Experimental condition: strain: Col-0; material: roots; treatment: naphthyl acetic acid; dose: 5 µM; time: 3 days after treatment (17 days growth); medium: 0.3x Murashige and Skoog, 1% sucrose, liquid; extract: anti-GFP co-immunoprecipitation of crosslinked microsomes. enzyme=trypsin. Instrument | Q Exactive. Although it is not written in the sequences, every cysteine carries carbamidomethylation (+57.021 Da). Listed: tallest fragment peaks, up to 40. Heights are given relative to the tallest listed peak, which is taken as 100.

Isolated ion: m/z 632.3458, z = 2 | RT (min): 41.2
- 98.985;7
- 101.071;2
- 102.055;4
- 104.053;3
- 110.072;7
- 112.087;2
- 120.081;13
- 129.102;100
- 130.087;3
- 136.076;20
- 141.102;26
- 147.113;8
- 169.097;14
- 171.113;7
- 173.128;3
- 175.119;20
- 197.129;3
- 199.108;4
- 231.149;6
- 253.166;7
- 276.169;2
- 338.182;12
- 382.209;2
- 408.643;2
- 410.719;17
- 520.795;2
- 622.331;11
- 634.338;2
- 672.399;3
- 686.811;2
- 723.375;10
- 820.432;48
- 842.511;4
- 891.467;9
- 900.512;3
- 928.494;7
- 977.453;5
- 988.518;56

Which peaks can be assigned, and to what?
112.087: immonium R-NH3, 120.081: immonium F, 136.076: immonium Y, 141.102: int(PA-CO), 169.097: int(PA), 171.113: int(AV), 175.119: y1, 199.108: int(PT), 276.169: b2, 410.719: y7++, 622.331: y5, 723.375: y6, 820.432: y7, 891.467: y8, 988.518: y9

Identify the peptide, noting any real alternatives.
KFPAPTYAVNR
Confidence: 99%

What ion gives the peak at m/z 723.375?
Peak at m/z 723.375, assigned y6: the last 6 residues (TYAVNR), charge 1+.

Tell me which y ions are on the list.
y1, y5, y6, y7, y8 and y9.

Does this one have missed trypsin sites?
The chain stayed uncut after K1, which makes 1.

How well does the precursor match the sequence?
The computed m/z is 632.3459; the error is therefore -0.1 ppm.